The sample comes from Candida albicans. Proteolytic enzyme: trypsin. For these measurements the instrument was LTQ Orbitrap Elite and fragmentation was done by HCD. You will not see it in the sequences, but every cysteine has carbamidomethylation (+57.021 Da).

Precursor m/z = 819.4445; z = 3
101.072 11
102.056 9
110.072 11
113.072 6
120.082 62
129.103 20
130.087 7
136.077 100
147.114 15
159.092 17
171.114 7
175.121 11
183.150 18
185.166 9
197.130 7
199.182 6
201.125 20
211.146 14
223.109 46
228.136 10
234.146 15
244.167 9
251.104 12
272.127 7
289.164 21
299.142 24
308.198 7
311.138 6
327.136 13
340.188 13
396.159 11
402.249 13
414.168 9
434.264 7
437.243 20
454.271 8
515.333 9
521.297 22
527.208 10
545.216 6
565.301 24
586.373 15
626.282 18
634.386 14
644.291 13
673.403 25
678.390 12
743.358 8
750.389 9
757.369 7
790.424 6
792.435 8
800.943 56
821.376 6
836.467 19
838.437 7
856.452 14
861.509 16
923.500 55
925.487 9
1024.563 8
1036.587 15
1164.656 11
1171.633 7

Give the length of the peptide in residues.
24 residues in total.

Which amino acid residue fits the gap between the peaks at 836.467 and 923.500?
It works out to 87.033, which fits serine (S) (residue mass 87.032).

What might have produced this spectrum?
VSADGDVVLPPLEQLSYSALLGGR, very high

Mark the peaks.
Q immonium at 101.072, E immonium at 102.056, Y immonium at 136.077, internal-LG at 171.114, y(1) at 175.121, internal-LP-CO at 183.150, internal-LS at 201.125, internal-LP at 211.146, internal-SY-CO at 223.109, internal-LGG at 228.136, internal-SY at 251.104, internal-GDV at 272.127, y(3) at 289.164, internal-LPP at 308.198, internal-PLE at 340.188, y(4) at 402.249, internal-PPLE at 437.243, y(5) at 515.333, b(6)-H2O at 527.208, b(6) at 545.216, internal-PPLEQ at 565.301, y(6) at 586.373, b(7)-H2O at 626.282, b(7) at 644.291, y(7) at 673.403, internal-PPLEQL at 678.390, b(8) at 743.358, y(15)-NH3(2+) at 792.435, y(15)(2+) at 800.943, y(8) at 836.467, b(9)-H2O at 838.437, b(9) at 856.452, y(9) at 923.500, y(10) at 1036.587, y(11) at 1164.656